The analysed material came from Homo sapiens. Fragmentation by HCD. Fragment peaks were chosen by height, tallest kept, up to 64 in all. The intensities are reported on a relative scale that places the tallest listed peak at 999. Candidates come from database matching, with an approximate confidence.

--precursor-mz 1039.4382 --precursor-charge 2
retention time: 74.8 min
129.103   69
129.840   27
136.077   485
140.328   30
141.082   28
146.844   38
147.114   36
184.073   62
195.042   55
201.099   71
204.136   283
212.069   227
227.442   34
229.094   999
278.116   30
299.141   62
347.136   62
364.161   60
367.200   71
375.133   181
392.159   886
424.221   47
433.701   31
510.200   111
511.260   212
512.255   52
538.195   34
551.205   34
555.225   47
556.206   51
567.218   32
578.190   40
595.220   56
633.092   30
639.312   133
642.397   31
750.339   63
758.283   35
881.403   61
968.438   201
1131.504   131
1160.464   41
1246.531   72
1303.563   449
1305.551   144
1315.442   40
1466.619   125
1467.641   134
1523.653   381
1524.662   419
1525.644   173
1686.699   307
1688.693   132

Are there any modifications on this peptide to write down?
No, none.

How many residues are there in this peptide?
The peptide has 18 residues.

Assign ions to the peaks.
147.114 → y1 +K
204.136 → y2 +G
367.200 → y3 +Y
424.221 → y4 +G
511.260 → y5 +S
639.312 → y6 +Q
881.403 → y8 +NQ
968.438 → y9 +S
1131.504 → y10 +Y
1246.531 → y11 +D
1303.563 → y12 +G
1466.619 → y13 +Y
1523.653 → y14 +G
1686.699 → y15 +Y
229.094 → b2 +NN
392.159 → b3 +Y
555.225 → b4 +Y
129.103 → y1-H2O
750.339 → y7-NH3
212.069 → b2-NH3
375.133 → b3-NH3
538.195 → b4-NH3
595.220 → b5-NH3
758.283 → b6-NH3
201.099 → a2
364.161 → a3
278.116 → internal NY
136.077 → Y immonium
1524.662 → y14 iso1

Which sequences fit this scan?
{"NNYYGYGDYSNQQSGYGK": 0.99}

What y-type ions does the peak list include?
y1, y2, y3, y4, y5, y6, y8, y9, y10, y11, y12, y13, y14 and y15.